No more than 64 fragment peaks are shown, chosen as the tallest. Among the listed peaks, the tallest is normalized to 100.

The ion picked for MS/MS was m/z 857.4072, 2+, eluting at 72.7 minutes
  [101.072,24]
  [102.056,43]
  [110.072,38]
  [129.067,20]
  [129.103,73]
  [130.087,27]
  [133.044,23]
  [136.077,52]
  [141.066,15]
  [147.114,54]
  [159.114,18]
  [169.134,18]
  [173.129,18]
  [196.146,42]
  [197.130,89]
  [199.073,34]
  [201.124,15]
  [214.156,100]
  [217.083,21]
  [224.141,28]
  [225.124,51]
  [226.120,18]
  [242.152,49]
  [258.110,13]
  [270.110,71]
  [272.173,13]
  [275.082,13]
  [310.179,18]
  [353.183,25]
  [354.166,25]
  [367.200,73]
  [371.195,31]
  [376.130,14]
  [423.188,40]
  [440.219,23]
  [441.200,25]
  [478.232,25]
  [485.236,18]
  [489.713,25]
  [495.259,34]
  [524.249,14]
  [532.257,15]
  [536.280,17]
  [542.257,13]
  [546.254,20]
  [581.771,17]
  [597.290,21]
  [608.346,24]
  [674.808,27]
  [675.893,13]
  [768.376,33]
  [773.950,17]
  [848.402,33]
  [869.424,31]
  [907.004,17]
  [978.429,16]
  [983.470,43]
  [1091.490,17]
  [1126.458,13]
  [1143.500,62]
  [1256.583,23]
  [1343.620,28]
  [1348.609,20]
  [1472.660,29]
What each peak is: y1 +K (147.114), y2 +Y (310.179), y3 +G (367.200), y4 +Q (495.259), y5 +L (608.346), y6 +C(+57.02) (768.376), y7 +T (869.424), y8 +N (983.470), y9 +C(+57.02) (1143.500), y10 +L (1256.583), y11 +S (1343.620), y12 +E (1472.660), b2 +QL (242.152), b3 +E (371.195), y1-H2O (129.103), y1-NH3 (130.087), y4-NH3 (478.232), b2-H2O (224.141), b2-NH3 (225.124), b3-H2O (353.183), b3-NH3 (354.166), b4-H2O (440.219), b4-NH3 (441.200), a1 (101.072), a2 (214.156), p-H2O++ (848.402), int. SL-CO (173.129), int. ES-H2O (199.073), int. SL (201.124), int. ES (217.083), int. C(+57.02)N (275.082), int. C(+57.02)NT (376.130), E immonium (102.056), C(cam) immonium (133.044), Y immonium (136.077)
Hits:
1) QLESLC(+57.02)NTC(+57.02)LQGYK | secure
PTMs: carbamidomethylation on C6 and carbamidomethylation on C9
Chemical formula: C71H116N20O25S2
Calculated mass: 1712.7862 Da
Error: +8.0 ppm
Explained intensity: 64%
Backbone bonds with an ion: 12 of 13
Source protein: Protein phosphatase regulator (CAALFM_CR02390WA, A0A1D8PS72)
Residues: 159-172
Neutral mass: 1712.800 Da

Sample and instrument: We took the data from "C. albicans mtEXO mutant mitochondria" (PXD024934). The sample derives from Candida albicans. Conditions of this sample: material: isolated mitochondria; extract: FASP trypsin digest. Proteins were proteolysed with trypsin. Setup: LTQ Orbitrap Elite, HCD.